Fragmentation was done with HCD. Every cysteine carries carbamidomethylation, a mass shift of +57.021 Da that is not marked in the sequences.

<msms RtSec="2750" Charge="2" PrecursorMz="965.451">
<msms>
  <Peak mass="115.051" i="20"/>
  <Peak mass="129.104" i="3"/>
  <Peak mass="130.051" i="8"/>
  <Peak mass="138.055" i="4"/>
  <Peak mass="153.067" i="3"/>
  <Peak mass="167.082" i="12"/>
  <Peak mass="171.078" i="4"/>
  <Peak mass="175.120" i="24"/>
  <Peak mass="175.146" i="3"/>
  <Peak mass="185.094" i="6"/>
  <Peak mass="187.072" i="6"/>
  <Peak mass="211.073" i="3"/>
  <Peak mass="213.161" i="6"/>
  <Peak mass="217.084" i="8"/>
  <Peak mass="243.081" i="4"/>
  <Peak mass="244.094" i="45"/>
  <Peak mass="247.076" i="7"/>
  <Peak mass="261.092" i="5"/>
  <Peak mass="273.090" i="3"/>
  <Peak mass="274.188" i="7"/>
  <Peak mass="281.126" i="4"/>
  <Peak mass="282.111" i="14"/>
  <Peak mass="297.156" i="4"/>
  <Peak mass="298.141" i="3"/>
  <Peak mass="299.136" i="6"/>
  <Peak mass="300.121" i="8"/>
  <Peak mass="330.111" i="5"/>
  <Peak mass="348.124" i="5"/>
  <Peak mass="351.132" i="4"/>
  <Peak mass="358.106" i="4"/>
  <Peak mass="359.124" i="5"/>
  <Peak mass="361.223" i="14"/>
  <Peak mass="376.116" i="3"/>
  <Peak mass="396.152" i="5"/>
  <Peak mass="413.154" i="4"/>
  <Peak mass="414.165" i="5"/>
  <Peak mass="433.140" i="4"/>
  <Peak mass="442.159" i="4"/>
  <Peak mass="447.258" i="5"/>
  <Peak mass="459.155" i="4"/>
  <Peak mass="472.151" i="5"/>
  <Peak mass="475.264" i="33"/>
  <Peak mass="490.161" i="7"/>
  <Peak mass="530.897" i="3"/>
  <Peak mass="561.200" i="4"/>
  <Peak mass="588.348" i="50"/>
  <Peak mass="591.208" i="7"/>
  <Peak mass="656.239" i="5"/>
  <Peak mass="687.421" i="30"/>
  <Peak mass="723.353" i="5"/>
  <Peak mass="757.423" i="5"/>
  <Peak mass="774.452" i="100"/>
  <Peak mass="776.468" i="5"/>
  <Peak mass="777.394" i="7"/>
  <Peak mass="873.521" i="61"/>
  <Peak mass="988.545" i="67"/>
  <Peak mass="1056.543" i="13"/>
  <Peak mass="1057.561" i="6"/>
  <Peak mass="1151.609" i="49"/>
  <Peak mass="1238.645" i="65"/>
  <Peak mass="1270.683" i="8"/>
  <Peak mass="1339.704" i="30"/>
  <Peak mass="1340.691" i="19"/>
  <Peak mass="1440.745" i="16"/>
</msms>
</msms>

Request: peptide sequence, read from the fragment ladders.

Precursor m/z 965.451 at 2+ works out to 1928.887 Da neutral mass.

Series: y; read from: C-terminus; start: water plus a proton (19.018):
y1 175.120: +156.102 = R
y2 274.188: +99.068 = V
y3 361.223: +87.035 = S
y4 475.264: +114.041 = N
y5 588.348: +113.084 = L/I
y6 687.421: +99.073 = V
y7 774.452: +87.031 = S
y8 873.521: +99.069 = V
y9 988.545: +115.024 = D
y10 1151.609: +163.064 = Y
y11 1238.645: +87.036 = S
y12 1339.704: +101.059 = T
y13 1440.745: +101.041 = T
Last y ion to MH+: 489.15 = an unresolved gap

b ladder as read from the N-terminus, with a proton (1.007) as the base:
b(n) 115.051: +114.044 = tentatively N, or G + G
b(n) 244.094: +129.043 = E
b(n) 490.161: +246.067 = perhaps D + M (order unknown)
b(n) 591.208: +101.047 = T

The steps fix [114.044 Da]E[246.067 Da]TTSYDVSVLNSVR, where a mass stands for residues that they leave open. Mass does not tell L from I, so L stands for either.

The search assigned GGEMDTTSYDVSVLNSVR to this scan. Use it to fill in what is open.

GG accounts for the 114.044 gap (calc. 114.043).
MD accounts for the 246.067 gap (calc. 246.067).
Total: 1928.879 Da calculated, 1928.887 Da from the precursor.

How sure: 99%
Matched peaks:
774.45 → y7
988.55 → y9
1238.65 → y11
873.52 → y8
588.35 → y5
1151.61 → y10
244.09 → b3
475.26 → y4
1339.70 → y12
687.42 → y6
175.12 → y1
115.05 → b2
1440.75 → y13
361.22 → y3
217.08 → internal-DT
247.08 → internal-MD
591.21 → b6
274.19 → y2
490.16 → b5
187.07 → internal-GE
213.16 → internal-VL
261.09 → internal-EM
348.12 → internal-MDT
472.15 → b5-H2O
757.42 → y7-NH3
243.08 → internal-EM-H2O
433.14 → internal-GEMD
376.12 → internal-EMD